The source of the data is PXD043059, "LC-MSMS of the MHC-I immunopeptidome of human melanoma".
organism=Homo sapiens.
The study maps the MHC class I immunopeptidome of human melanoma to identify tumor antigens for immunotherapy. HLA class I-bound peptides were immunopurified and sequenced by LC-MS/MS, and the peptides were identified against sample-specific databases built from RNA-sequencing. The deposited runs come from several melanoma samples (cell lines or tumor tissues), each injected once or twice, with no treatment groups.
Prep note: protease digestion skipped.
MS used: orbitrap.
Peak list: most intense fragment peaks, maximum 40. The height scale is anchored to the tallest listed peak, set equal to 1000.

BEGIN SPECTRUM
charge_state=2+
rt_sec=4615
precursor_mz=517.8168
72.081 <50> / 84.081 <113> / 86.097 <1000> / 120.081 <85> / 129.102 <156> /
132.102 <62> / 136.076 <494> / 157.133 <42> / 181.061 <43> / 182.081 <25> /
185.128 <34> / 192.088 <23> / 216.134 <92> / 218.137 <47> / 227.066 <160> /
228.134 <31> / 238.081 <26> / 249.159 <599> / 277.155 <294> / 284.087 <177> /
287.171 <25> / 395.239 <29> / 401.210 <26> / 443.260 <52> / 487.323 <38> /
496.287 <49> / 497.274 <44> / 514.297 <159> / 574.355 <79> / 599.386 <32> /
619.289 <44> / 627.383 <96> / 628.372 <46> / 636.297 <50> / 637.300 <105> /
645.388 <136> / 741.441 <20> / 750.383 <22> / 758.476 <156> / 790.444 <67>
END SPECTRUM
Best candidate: IYLASKNLI (firm)
Elemental formula: C49H83N11O13
Precursor error: +1.8 ppm
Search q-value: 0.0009
Observed mass: 1033.619 Da
Peaks accounted for:
- 132.102: y1
- 487.323: y4
- 574.355: y5
- 645.388: y6
- 758.476: y7
- 277.155: b2
- 790.444: b7
- 627.383: y6-H2O
- 443.260: b4-H2O
- 249.159: a2
- 157.133: int. LA-CO
- 185.128: int. LA
- 216.134: int. SK
- 228.134: int. NL
- 287.171: int. ASK
- 401.210: int. ASKN
- 84.081: immonium K-NH3
- 86.097: immonium L/I
- 136.076: immonium Y